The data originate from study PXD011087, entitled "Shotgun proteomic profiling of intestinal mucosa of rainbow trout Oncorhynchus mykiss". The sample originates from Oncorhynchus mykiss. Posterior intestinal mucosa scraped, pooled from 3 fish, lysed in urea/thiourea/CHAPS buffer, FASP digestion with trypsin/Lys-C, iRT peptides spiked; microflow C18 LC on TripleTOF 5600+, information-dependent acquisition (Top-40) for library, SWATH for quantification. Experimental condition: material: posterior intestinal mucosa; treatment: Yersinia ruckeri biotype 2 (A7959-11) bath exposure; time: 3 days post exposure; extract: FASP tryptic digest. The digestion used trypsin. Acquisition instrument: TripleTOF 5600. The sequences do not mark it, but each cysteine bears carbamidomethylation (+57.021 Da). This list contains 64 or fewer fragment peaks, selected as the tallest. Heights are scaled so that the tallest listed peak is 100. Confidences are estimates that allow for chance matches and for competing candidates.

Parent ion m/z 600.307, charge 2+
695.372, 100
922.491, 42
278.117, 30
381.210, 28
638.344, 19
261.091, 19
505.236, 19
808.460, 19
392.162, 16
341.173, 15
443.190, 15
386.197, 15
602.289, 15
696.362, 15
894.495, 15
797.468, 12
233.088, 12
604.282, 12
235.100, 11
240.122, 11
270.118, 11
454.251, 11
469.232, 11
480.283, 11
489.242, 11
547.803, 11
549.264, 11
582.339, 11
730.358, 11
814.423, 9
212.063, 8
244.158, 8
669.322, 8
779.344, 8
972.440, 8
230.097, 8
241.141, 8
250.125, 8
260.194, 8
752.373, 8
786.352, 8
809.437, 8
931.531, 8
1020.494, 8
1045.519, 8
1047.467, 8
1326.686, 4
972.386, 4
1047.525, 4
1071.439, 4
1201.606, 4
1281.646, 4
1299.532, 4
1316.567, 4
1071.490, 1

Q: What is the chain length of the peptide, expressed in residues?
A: Length: 11 residues.

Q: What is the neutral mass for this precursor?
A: 1198.599 Da, calculated as (m/z − 1.00728) × 2.

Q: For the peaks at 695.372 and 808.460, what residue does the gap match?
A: The two peaks differ by 113.088; this matches leucine or isoleucine (L/I), residue mass 113.084.

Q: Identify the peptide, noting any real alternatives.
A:
1) YNNLGSAVYAK (prob. 99%)

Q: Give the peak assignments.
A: {"261.091": "b2-NH3", "278.117": "b2", "381.210": "y3", "392.162": "b3", "480.283": "y4", "505.236": "b4", "638.344": "y6", "695.372": "y7", "808.460": "y8", "922.491": "y9"}

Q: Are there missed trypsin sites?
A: The peptide contains none.

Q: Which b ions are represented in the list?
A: b2, b3 and b4.

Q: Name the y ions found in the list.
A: y3, y4, y6, y7, y8 and y9.

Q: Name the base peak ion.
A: m/z 695.372 = y7; the last 7 residues (GSAVYAK), charge 1+.